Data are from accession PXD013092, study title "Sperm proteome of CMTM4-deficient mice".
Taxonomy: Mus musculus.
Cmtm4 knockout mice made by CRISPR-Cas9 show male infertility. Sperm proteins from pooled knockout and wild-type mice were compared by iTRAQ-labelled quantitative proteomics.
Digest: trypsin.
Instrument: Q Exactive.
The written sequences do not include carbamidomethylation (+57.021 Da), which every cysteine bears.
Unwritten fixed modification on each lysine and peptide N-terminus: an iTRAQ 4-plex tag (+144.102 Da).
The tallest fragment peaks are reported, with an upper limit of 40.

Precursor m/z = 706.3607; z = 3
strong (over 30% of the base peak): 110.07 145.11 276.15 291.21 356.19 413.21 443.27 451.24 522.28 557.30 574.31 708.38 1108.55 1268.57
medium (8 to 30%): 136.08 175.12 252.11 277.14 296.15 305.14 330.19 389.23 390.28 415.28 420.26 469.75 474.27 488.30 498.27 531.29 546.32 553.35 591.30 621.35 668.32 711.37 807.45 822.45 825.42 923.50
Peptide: ANLMHNLGGEEVSVACK, probability 99%
Calculated mass: 2116.0649 Da; Precursor mass error: -2.2 ppm; Share of listed intensity explained: 66%; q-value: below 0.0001; Source protein: Alpha-2-HS-glycoprotein (Ahsg, P29699); Organism: Mus musculus; Neutral mass: 2116.060 Da; Residues whose order the peaks leave open: A1-N2, G9-E10
Fragment annotation:
110.07: imm(H)
145.11: cleaved tag
252.11: int HN
291.21: y1
330.19: b2
356.19: b5^2
413.21: b6^2
415.28: a3
443.27: b3
451.24: y2
469.75: b7^2
498.27: b8^2
522.28: y3
546.32: a4
574.31: b4
591.30: b10^2
621.35: y4
708.38: y5
711.37: b5
807.45: y6
825.42: b6